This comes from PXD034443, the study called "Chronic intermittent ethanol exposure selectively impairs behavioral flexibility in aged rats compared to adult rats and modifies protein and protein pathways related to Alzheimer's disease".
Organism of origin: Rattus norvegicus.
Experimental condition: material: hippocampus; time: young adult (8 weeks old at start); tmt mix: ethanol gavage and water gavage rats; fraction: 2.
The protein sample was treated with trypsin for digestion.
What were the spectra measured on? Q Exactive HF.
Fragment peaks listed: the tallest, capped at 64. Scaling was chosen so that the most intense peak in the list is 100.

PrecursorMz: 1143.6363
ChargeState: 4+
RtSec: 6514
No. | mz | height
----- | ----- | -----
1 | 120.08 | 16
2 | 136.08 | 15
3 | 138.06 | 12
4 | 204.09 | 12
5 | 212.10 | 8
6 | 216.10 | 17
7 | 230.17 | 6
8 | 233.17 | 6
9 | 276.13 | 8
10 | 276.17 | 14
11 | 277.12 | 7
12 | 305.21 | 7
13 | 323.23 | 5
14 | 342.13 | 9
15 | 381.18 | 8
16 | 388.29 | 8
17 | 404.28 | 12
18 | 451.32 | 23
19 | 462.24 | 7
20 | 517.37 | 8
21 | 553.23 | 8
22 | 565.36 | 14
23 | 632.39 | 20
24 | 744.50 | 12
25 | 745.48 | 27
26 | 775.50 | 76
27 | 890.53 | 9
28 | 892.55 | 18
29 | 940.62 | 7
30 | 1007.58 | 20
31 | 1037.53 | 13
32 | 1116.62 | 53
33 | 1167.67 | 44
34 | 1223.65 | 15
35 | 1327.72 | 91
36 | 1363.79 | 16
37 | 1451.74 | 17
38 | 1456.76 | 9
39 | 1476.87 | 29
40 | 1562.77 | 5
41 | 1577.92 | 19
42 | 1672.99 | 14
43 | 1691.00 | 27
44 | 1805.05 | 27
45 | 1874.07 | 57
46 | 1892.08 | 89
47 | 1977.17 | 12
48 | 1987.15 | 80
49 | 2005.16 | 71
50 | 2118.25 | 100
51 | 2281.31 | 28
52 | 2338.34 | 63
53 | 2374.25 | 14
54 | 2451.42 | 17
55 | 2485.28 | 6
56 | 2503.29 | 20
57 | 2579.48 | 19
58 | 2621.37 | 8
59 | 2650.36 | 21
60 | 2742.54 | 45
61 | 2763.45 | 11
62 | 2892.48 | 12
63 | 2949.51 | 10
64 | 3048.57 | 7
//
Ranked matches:
#1 (tmtpro)-EDWK(tmtpro)PVLTINSIIYGLQYLFLEPNPEDPLNK(tmtpro) (very high, 99%)
PTMs: a TMTpro tag on the N-terminus, a TMTpro tag on K4 and a TMTpro tag on K31; Formula: C196[13C]21H335N41[15N]6O59; Monoisotopic mass: 4570.5185 Da; Precursor mass error: -0.5 ppm; Bonds covered: 21 of 30; Residues the ladder does not order: E1-K4, P5-V6, L19-L21, P23-N24, P25-E26, P28-L29
Assigned peaks:
  120.08 immonium F
  136.08 immonium Y
  212.10 internal-PN
  305.21 whole tag
  342.13 internal-PED
  451.32 y1
  462.24 internal-YGLQ
  553.23 internal-PNPED
  565.36 y2
  775.50 y4
  890.53 y5
  1116.62 y7
  1167.67 b4
  1327.72 y9
  1363.79 b6
  1456.76 y10
  1476.87 b7
  1577.92 b8
  1672.99 b9-H2O
  1691.00 b9
  1805.05 b10
  1874.07 b11-H2O
  1892.08 b11
  1977.17 a12
  1987.15 b12-H2O
  2005.16 b12
  2118.25 b13
  2281.31 b14
  2338.34 b15
  2451.42 b16
  2579.48 b17
  2742.54 b18